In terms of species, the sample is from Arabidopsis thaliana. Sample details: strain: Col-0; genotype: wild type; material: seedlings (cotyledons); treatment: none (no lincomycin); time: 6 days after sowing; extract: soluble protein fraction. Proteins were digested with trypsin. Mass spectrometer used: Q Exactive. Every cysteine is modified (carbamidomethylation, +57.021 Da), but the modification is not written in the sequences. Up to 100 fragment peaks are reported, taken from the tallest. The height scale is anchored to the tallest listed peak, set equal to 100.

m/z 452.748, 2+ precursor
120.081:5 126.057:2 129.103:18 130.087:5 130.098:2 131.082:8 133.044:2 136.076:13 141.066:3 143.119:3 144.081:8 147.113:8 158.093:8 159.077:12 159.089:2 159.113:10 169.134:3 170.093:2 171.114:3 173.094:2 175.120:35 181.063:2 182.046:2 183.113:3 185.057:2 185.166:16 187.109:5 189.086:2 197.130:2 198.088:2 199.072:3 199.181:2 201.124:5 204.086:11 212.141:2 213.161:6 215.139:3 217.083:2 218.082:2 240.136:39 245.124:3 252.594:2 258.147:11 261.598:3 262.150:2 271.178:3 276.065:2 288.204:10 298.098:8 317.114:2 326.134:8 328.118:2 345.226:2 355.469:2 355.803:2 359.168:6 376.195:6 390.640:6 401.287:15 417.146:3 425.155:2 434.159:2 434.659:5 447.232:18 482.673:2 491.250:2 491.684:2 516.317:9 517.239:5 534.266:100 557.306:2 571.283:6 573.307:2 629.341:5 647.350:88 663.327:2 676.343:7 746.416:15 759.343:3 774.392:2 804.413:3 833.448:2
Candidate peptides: {"ASVLSANSR": "99%"}
Bonds covered: 8 of 8; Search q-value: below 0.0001; Stretches of unproven order: none
Peak identities:
mz,ion
131.08,a2+
141.07,b2-H2O+
158.09,y1-NH3+
159.08,b2+
159.11,int(SV-CO)
175.12,y1+
183.11,int(LS-H2O)
185.17,int(VL-CO)
187.11,int(SV)
201.12,int(LS)
213.16,int(VL)
240.14,b3-H2O+
245.12,y2-NH3+
258.15,b3+
262.15,y2+
359.17,y3-NH3+
376.20,y3+
447.23,y4+
517.24,y5-NH3+
534.27,y5+
629.34,y6-H2O+
647.35,y6+
746.42,y7+
833.45,y8+